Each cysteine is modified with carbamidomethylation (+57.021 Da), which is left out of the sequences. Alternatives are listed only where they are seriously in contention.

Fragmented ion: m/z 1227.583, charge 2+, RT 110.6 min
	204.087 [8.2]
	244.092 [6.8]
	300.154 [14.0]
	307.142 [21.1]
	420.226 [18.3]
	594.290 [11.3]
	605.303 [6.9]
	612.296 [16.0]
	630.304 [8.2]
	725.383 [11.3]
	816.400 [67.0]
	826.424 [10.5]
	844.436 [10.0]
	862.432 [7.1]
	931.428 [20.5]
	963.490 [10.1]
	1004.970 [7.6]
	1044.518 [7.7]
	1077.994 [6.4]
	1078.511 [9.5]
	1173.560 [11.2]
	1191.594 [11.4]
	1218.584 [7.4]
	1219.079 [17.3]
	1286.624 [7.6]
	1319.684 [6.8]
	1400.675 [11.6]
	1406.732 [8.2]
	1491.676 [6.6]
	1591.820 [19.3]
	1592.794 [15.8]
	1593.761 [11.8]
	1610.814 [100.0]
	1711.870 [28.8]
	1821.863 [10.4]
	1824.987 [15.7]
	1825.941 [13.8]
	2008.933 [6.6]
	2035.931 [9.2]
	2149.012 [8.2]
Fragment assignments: 300.15: b3, 307.14: y2, 420.23: y3, 844.44: y7-H2O, 862.43: y7, 963.49: y8, 1077.99: y18(2+), 1191.59: y10, 1218.58: precursor-H2O(2+), 1219.08: precursor-NH3(2+), 1319.68: y11, 1406.73: y12, 1491.68: b13, 1591.82: y14, 1821.86: y16
Best hit: GELFWDDGQSKDLTTNNILCK
Est. probability: 99%
Modifications: only the fixed ones; Theoretical neutral mass: 2453.1533 Da; Explained intensity: 29%; From protein: Sucrase-isomaltase, intestinal (Mgam, A0A571BF69); Precursor neutral mass: 2453.151 Da

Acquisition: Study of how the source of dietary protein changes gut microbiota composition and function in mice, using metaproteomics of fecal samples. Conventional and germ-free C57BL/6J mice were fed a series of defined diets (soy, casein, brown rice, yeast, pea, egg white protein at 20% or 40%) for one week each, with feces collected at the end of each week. Sample conditions: strain: C57BL/6J; material: feces; treatment: 20% casein protein diet. The digestion used trypsin. Acquisition: HCD on Q Exactive HF.